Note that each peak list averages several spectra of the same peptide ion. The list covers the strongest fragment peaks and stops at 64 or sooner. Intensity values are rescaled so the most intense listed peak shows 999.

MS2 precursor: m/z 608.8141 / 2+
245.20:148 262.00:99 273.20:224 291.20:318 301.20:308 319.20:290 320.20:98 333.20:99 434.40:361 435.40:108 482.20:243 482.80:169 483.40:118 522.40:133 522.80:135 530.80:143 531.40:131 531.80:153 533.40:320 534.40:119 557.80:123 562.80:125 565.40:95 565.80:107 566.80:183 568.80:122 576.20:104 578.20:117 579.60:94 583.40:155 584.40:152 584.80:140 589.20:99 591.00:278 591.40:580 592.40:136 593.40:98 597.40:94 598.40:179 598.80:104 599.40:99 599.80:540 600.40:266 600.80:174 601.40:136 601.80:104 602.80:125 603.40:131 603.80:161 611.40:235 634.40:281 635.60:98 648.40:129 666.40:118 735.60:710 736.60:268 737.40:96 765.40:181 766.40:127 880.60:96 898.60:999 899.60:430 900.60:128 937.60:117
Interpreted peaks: 333.20 y3; 434.40 y4; 533.40 y5; 634.40 y6; 735.60 y7; 898.60 y8; 319.20 b2; 482.20 b3; 583.40 b4; 245.20 y2-NH3; 301.20 b2-H2O; 565.40 b4-H2O; 666.40 b5-H2O; 765.40 b6-H2O; 937.60 b8-H2O; 291.20 a2; 599.80 p-H2O(2+); 435.40 y4 iso1; 534.40 y5 iso1; 635.60 y6 iso1; 736.60 y7 iso1; 899.60 y8 iso1
Proposed sequence: [Acetyl]-LYYTTVTASR
Estimated confidence: 99%

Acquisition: Taxon: Danio rerio. Fragmentation used: CID. Fragments were measured at unit resolution, so match them within 0.5 m/z.